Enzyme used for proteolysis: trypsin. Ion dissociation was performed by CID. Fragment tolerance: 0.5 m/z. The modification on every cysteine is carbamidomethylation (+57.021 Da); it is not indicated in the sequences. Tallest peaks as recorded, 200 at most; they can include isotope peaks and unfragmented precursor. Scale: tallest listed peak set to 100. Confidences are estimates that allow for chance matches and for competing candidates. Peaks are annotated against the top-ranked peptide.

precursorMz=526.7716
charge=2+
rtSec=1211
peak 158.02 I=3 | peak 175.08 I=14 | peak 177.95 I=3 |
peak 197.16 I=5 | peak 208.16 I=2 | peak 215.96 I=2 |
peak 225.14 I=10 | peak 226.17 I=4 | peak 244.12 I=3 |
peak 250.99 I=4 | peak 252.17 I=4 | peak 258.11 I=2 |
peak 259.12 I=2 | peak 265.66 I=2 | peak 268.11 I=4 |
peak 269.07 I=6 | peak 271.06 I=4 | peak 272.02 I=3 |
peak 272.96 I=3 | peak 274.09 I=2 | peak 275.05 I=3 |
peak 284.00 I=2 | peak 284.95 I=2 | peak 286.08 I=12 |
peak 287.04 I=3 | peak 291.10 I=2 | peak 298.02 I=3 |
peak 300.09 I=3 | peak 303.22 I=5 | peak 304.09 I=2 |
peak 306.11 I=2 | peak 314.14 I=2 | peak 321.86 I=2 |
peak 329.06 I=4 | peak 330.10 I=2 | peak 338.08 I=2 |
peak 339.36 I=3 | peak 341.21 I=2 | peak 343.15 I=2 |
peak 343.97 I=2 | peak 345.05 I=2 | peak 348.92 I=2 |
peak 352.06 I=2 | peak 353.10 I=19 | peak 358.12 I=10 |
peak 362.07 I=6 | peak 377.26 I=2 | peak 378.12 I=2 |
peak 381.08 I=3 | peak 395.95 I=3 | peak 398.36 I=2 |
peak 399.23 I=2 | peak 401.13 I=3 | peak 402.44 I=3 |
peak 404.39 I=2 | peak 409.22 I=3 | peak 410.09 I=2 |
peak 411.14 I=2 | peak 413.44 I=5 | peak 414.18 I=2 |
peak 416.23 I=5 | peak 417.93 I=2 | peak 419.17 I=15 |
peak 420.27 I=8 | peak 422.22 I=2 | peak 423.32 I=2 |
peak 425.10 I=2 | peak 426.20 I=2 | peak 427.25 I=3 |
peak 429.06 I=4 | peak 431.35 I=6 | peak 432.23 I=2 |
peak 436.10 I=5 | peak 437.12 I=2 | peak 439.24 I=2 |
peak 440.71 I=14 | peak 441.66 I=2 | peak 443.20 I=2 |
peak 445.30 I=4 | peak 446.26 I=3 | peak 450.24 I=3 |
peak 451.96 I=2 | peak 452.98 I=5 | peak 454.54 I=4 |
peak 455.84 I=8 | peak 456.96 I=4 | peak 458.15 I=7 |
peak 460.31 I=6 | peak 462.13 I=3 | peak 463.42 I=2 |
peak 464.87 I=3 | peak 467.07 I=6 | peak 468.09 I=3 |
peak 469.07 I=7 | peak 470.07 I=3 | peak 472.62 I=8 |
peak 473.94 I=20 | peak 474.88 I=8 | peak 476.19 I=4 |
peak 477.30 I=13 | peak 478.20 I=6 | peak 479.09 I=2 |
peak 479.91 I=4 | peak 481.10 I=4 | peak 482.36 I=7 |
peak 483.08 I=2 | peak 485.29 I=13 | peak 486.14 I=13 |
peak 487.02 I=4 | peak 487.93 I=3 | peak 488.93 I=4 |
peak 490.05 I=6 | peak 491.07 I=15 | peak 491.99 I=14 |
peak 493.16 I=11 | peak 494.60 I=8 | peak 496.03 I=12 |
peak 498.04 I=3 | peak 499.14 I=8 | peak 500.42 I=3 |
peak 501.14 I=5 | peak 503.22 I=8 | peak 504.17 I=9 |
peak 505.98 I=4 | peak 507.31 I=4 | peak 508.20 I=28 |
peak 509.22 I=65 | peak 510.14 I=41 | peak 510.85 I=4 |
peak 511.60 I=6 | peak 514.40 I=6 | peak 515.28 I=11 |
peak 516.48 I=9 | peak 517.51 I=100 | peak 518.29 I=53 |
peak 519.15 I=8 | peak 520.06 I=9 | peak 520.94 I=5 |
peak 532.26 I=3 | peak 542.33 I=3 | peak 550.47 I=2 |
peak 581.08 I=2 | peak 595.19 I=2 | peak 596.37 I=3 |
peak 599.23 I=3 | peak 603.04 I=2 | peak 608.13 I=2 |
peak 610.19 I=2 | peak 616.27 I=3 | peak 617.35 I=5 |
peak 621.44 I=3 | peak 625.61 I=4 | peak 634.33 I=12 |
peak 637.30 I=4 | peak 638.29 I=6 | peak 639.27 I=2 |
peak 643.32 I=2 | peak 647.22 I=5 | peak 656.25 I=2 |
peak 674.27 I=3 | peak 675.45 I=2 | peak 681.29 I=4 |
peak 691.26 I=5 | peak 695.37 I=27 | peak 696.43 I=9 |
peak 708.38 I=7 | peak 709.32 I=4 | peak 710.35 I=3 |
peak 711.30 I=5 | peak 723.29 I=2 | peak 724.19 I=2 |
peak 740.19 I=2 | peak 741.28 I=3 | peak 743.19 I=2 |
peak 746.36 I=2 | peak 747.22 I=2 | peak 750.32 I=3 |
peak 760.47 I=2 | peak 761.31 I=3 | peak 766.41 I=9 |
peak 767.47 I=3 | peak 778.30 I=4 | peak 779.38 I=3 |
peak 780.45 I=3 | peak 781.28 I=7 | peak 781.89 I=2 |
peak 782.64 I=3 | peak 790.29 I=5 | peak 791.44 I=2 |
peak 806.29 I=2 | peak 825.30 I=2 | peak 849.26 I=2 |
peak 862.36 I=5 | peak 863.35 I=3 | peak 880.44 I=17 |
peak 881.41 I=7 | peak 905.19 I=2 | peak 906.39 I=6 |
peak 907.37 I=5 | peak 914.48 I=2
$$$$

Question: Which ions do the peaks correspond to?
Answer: y4 419.17 | y5 532.26 | y6 695.37 | y7 766.41 | y8 880.44 | y8^2 440.71 | b4 358.12 | b6 634.33 | b9 906.39 | y5-NH3 515.28 | b3-H2O 269.07 | b5-H2O 503.22 | b5-NH3 504.17 | b6-H2O 616.27 | b7-NH3 674.27 | b8-NH3 761.31 | prec-H2O^2 517.51 | y6 isotope 696.43 | y7 isotope 767.47 | y8 isotope 881.41

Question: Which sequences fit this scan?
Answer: ATNAYLGSQK (prob. 0.99)

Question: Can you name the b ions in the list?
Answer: b4, b6 and b9.